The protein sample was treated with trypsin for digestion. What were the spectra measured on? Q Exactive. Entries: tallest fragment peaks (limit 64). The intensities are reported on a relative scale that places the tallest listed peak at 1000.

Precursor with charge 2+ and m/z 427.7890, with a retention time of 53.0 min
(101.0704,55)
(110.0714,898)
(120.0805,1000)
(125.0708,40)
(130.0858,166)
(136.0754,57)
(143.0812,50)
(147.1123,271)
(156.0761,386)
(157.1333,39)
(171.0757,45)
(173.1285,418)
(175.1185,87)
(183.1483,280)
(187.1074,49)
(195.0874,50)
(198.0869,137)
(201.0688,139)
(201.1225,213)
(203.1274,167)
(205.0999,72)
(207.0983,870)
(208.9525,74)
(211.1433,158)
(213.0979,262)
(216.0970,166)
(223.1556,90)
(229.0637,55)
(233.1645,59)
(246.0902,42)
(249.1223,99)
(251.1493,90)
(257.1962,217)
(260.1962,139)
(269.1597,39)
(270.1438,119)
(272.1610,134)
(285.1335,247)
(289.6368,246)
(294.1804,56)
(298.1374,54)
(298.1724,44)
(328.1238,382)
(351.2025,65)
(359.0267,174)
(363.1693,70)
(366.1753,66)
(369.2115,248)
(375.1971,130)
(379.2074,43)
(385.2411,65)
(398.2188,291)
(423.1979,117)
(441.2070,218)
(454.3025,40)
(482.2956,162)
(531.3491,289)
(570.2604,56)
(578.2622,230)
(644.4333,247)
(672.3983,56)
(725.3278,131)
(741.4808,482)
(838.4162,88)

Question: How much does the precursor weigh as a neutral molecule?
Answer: It comes to 853.563 Da, via (m/z − 1.00728) × 2.

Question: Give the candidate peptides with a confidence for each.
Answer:
* IPLSAIIK | confident, 99%

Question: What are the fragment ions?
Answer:
m/z 147.1123: y1 +K
m/z 260.1962: y2 +I
m/z 531.3491: y5 +SAI
m/z 644.4333: y6 +L
m/z 741.4808: y7 +P
m/z 211.1433: b2 +IP
m/z 482.2956: b5 +LSA
m/z 130.0858: y1-17
m/z 183.1483: a2
m/z 454.3025: a5